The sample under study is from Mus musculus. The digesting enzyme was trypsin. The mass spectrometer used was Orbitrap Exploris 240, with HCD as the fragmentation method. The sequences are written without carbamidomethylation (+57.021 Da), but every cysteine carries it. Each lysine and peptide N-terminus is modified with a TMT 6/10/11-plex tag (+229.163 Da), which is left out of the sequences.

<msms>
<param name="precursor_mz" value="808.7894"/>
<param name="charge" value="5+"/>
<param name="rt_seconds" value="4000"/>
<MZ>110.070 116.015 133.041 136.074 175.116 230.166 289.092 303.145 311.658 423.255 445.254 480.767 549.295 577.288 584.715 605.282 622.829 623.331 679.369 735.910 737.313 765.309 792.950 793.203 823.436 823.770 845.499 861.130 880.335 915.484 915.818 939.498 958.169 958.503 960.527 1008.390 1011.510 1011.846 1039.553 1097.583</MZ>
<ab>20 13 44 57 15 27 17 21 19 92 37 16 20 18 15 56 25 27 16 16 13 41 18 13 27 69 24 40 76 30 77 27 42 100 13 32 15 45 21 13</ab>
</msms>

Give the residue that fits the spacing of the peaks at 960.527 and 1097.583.
The interval measures 137.056 and matches histidine (H), residue mass 137.059.

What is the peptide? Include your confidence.
TNCCDQCGAYIYARPGGLGPELLFHDGQQKR
Probability correct: 0.99
Lower-ranked matches: nothing close

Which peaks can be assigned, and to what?
110.07 imm. H, 133.04 imm. C(cam), 136.07 imm. Y, 175.12 y1, 230.17 whole tag, 289.09 QC internal, 423.26 y5^2, 445.25 b2, 480.77 y6^2, 549.30 y7^2, 577.29 a3, 605.28 b3, 622.83 y8^2, 623.33 y8^2 iso1, 679.37 y9^2, 735.91 y10^2, 737.31 a4, 765.31 b4, 823.44 y20^3, 823.77 y20^3 iso1, 845.50 y5, 861.13 y21^3, 880.34 b5, 915.48 y22^3, 915.82 y22^3 iso1, 958.17 y24^3, 958.50 y24^3 iso1, 960.53 y6, 1008.39 b6, 1011.51 y25^3, 1011.85 y25^3 iso1, 1039.55 y17^2, 1097.58 y7

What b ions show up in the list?
b2, b3, b4, b5 and b6.

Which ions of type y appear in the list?
y1, y5, y6, y7, y8, y9, y10, y17, y20, y21, y22, y24 and y25.

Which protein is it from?
Zinc finger MYM-type protein 3 (Zmym3, Q9JLM4), residues 450 to 480.